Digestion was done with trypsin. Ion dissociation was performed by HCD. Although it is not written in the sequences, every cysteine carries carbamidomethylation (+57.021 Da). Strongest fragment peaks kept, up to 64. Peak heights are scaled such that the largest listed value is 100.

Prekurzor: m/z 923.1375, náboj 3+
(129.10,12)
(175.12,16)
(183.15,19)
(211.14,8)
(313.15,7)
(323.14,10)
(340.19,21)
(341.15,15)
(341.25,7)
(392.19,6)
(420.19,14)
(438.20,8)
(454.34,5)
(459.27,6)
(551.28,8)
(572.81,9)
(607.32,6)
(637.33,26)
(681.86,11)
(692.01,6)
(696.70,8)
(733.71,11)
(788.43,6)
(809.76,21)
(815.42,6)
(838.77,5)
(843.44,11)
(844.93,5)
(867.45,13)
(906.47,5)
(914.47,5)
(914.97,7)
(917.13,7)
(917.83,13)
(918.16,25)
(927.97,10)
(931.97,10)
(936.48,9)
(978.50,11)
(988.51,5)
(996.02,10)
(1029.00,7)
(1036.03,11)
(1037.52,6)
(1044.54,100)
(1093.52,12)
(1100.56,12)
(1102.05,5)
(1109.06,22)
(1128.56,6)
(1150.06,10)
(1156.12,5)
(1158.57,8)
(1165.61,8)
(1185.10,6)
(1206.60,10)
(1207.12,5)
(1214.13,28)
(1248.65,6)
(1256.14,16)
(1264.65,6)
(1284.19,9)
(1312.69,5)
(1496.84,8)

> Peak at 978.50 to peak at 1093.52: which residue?
The observed gap, 115.02, agrees with the residue mass of aspartate (D), 115.03.

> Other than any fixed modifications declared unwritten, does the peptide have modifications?
Yes. Modification list: cyclisation to pyroglutamate on the N-terminus.

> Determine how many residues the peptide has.
The peptide has 24 residues.

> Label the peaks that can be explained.
y1 +R	175.12
y5	607.32
y8 +KNE	978.50
y9 +D	1093.52
y11^2 +LR	681.86
y14^2 +LEE	867.45
y15^2 +E	931.97
y16^2 +K	996.02
y17^2 +P	1044.54
y18^2 +E	1109.06
y19^2 +L	1165.61
y20^2 +P	1214.13
y21^3 +S	838.77
b4	341.15
b5 +P	438.20
b6 +L	551.28
y17-NH3^2	1036.03
y18-NH3^2	1100.56
y21-H2O^2	1248.65
b4-H2O	323.14
b5-H2O	420.19
a4	313.15
precursor-H2O^3	917.13
internal PL-CO	183.15
internal PL	211.14
internal PLE	340.19

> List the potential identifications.
(-17.03)-QAASPLEPKELEELRDKNESLTMR
Confidence: very high
Not ruled out: n/a